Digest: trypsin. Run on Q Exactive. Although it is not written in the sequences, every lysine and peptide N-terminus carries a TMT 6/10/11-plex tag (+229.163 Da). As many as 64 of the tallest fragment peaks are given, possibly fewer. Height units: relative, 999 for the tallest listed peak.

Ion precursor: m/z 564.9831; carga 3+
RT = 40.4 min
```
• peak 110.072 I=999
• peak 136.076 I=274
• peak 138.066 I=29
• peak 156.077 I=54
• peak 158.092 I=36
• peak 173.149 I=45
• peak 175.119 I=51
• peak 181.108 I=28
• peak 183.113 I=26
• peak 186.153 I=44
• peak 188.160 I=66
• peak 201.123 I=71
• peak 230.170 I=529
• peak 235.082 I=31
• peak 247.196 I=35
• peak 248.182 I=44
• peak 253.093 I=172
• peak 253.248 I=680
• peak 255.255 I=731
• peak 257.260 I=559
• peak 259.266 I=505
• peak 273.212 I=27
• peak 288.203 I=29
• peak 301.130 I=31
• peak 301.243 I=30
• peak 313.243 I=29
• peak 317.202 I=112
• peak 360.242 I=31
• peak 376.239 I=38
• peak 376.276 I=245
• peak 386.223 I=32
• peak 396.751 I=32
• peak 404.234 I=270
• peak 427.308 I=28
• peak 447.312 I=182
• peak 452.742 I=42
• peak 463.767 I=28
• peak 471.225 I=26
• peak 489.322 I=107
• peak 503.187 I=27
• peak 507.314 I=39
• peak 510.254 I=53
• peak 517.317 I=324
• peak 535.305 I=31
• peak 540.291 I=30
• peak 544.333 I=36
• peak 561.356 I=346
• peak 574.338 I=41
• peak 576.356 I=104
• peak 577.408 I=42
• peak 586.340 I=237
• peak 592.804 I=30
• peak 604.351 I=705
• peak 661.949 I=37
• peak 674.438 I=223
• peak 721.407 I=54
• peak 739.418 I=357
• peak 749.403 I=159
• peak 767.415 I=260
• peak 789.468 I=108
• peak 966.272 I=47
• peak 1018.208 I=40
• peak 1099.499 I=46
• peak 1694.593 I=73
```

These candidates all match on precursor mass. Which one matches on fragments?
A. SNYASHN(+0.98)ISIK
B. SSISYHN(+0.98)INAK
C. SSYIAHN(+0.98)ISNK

Result: B, SSISYHN(+0.98)INAK. For the b and y ions, the match counts are 2 for A, 13 for B and 3 for C.

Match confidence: 99%
Labelled peaks:
y1+: 376.276
y2+: 447.312
y3+: 561.356
y4+: 674.438
y5+: 789.468
y6++: 463.767
b1+: 317.202
b2+: 404.234
b3+: 517.317
b4+: 604.351
b5+: 767.415
b6++: 452.742
b7++: 510.254
y3-NH3+: 544.333
b2-H2O+: 386.223
b4-H2O+: 586.340
b5-H2O+: 749.403
a2+: 376.239
a3+: 489.322
a4+: 576.356
a5+: 739.418
int. SI-H2O: 183.113
int. SI: 201.123
int. HN(+0.98): 253.093
int. YH: 301.130
int. SYHN(+0.98): 503.187
H immonium: 110.072
Y immonium: 136.076
cleaved tag: 230.170